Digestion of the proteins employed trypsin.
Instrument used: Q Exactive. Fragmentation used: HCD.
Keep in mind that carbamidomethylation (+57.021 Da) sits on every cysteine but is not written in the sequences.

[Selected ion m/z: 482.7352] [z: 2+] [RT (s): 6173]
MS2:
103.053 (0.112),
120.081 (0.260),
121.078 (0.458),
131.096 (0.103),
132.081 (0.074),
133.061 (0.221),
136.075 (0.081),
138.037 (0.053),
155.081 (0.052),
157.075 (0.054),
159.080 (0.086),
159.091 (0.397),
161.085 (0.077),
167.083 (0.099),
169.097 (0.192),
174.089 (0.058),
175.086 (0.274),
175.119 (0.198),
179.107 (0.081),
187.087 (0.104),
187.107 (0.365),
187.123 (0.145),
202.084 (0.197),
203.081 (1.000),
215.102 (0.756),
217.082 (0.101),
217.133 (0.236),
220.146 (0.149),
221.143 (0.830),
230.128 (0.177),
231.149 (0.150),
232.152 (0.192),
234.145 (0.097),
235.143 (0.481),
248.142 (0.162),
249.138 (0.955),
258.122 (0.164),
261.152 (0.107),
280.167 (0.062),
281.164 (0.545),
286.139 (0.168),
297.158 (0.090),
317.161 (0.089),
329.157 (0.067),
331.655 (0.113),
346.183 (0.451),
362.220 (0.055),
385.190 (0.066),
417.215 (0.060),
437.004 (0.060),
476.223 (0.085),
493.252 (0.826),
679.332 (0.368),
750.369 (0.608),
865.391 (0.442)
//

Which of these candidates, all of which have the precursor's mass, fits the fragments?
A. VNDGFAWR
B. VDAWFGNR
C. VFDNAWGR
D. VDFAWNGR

VDAWFGNR, candidate B. Ion matches (b and y): 2 for A, 8 for B, 3 for C and 5 for D.

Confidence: confident, 99%
Matched peaks: 120.081 [Imm-F], 159.091 [Imm-W], 175.119 [y1], 187.107 [a2], 215.102 [b2], 286.139 [b3], 329.157 [y3-NH3], 331.655 [y5-NH3²⁺], 346.183 [y3], 476.223 [y4-NH3], 493.252 [y4], 679.332 [y5], 750.369 [y6], 865.391 [y7]